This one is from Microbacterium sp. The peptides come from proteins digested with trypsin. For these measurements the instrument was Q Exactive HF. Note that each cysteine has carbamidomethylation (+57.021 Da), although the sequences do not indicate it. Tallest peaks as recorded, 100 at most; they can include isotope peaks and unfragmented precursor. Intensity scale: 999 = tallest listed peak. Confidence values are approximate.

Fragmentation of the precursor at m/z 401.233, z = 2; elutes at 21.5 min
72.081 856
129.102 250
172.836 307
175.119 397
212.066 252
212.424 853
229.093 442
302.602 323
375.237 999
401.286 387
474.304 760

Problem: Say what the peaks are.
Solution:
mz,ion
175.12,y1+ +R
375.24,y3+ +LS
474.30,y4+ +V
229.09,b2+ +NN
212.07,b2-NH3+
72.08,V immonium

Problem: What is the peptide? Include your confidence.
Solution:
- NNVVLSR: 0.99

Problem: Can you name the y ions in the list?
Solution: y1, y3 and y4.

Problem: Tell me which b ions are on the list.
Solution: b2.

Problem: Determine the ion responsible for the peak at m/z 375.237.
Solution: The peak at m/z 375.237 comes from y3+, that is, the last 3 residues (LSR), charge 1+.

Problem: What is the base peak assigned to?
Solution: m/z 375.237 is y3+: the last 3 residues (LSR), charge 1+.